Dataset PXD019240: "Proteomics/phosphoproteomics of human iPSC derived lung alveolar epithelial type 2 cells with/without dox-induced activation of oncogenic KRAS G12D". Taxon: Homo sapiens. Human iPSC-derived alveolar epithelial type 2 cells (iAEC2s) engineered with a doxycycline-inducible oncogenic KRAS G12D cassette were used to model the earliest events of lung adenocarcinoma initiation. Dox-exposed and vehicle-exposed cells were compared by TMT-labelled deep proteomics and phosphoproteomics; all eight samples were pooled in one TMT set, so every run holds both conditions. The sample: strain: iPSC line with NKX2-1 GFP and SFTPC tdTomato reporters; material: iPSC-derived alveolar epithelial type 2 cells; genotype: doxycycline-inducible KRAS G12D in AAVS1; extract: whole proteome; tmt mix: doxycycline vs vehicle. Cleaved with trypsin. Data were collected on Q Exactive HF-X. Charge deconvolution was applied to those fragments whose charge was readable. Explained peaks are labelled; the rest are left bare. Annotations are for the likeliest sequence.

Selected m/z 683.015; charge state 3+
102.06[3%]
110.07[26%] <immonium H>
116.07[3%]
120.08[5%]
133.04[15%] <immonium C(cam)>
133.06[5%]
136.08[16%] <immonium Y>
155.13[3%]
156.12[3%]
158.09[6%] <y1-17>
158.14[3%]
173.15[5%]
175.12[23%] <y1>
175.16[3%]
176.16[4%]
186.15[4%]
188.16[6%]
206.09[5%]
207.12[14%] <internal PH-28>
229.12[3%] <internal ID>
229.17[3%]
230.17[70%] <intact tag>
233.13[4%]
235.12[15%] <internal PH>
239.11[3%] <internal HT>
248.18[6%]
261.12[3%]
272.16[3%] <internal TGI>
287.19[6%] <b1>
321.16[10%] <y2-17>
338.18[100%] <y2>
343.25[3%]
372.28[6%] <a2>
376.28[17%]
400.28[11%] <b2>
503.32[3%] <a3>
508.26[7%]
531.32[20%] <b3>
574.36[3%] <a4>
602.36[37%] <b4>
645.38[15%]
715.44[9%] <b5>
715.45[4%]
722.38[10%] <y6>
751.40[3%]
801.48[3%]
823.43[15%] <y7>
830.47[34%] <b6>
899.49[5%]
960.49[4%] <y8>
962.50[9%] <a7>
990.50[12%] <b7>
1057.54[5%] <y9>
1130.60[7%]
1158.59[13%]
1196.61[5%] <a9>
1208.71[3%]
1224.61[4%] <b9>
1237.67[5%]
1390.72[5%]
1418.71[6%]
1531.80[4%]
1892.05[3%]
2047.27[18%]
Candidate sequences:
  (+229.16)-GLMAIDC(+57.02)PHTGIVDYR | secure, 99%
Modified residues: a TMT 6/10/11-plex tag on the N-terminus and carbamidomethylation on C7 | Molecular formula: C86[13C]4H144N23[15N]O26S2 | Monoisotopic mass: 2046.0230 Da | Share of listed intensity explained: 72% | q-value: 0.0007 | Taxon: Homo sapiens | Residues the ladder does not order: G11-D14